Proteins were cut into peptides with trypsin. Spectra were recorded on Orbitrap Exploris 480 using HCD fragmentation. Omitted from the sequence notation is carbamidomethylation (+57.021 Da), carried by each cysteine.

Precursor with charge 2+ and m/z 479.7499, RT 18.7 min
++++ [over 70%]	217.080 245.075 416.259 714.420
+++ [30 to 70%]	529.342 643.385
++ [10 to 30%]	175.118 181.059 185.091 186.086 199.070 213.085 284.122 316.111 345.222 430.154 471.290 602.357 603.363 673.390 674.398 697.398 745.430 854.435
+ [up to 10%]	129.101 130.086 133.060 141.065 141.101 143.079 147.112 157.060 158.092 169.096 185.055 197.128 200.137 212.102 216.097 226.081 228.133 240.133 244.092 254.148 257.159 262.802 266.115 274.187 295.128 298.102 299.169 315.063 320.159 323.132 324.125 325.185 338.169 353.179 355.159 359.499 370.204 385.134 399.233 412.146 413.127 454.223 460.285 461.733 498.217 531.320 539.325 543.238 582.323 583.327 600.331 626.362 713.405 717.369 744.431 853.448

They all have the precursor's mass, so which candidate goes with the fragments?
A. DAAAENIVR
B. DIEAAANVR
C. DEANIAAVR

Option C. Matches among the b and y ions: 2 for A, 2 for B and 11 for C.

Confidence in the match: 99%
What each peak is: 714.420 [y7] | 416.259 [y4] | 245.075 [b2] | 217.080 [a2] | 643.385 [y6] | 529.342 [y5] | 345.222 [y3] | 175.118 [y1] | 316.111 [b3] | 186.086 [int(AN)] | 430.154 [b4] | 697.398 [y7-NH3] | 274.187 [y2] | 299.169 [int(ANI)] | 626.362 [y6-NH3] | 257.159 [y2-NH3] | 158.092 [y1-NH3] | 413.127 [b4-NH3] | 200.137 [int(NI-CO)] | 412.146 [b4-H2O] | 370.204 [int(ANIA)] | 228.133 [int(NI)] | 543.238 [b5] | 298.102 [b3-H2O] | 143.079 [int(AA)] | 399.233 [y4-NH3]